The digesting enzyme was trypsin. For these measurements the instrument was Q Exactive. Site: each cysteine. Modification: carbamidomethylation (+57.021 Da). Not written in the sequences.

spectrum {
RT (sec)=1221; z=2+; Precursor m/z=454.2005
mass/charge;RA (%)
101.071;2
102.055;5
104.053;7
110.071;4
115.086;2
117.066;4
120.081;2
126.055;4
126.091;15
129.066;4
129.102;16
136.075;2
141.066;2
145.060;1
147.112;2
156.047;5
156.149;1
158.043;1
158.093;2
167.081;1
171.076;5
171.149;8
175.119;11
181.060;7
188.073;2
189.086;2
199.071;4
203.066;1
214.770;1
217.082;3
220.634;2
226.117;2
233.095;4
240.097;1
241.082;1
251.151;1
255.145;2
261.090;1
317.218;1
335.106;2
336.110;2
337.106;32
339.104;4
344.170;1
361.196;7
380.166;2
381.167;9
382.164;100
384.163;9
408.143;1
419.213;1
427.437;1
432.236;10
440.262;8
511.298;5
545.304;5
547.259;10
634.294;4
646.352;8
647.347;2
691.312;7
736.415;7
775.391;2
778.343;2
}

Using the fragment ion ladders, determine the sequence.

Precursor at m/z 454.2005 and 2+, hence neutral mass 906.386 Da.

The y ions, taken from the C-terminus, build up from water plus a proton (19.018):
y1 175.119: +156.101 = R
y2 361.196: +186.077 = W
y3 432.236: +71.040 = A
y4 547.259: +115.023 = D
y5 634.294: +87.035 = S
y6 691.312: +57.018 = G
y7 778.343: +87.031 = S
Gap from the last y ion to MH+: 129.05 = E

Match = ESGSDAWR, mass (calc.) = 906.383 Da.

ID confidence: 0.99
Identified fragments:
y1: 175.119
y2: 361.196
y3: 432.236
y4: 547.259
y5: 634.294
y6: 691.312
y7: 778.343
b2: 217.082
y1-NH3: 158.093
y2-NH3: 344.170
y7-NH3++: 381.167
b2-H2O: 199.071
a1: 102.055
a2: 189.086